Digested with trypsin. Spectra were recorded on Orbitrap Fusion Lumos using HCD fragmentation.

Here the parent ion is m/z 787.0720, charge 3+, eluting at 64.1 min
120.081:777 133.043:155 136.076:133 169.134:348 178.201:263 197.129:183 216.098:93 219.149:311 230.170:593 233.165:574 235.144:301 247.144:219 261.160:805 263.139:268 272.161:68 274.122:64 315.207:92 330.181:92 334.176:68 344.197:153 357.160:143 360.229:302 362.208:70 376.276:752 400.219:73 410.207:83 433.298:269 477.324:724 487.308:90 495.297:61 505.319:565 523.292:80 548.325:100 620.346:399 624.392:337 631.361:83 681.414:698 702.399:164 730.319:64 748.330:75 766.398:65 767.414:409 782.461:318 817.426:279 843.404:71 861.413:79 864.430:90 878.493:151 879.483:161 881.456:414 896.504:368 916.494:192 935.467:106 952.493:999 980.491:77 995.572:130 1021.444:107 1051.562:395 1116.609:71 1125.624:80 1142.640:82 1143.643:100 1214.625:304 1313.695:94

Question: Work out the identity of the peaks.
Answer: {"y1": 376.276, "y2": 477.324, "y3": 624.392, "y4": 681.414, "y5": 782.461, "y6": 896.504, "y7": 995.572, "y8": 1142.640, "y15++": 980.491, "b3": 272.161, "b4": 400.219, "b7": 748.330, "b8": 861.413, "b9": 1021.444, "y6-H2O": 878.493, "y6-NH3": 879.483, "y8-NH3": 1125.624, "b7-H2O": 730.319, "b8-H2O": 843.404, "int(PVF)": 344.197, "int(C[+57.0215]PV)": 357.160, "imm(F)": 120.081, "imm(C(cam))": 133.043, "tag ion": 230.170, "y8 isotope": 1143.643}

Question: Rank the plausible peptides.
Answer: TGIQTSC[+57.0215]LC[+57.0215]PVFVNTGFTK[+229.1629]
Chance of being right: 0.99
Also possible: nothing close

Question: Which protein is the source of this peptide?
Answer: 17-beta-hydroxysteroid dehydrogenase 13 (Hsd17b13, Q8VCR2), residues 209 to 227.

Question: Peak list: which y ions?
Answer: y1, y2, y3, y4, y5, y6, y7, y8 and y15.

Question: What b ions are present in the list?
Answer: b3, b4, b7, b8 and b9.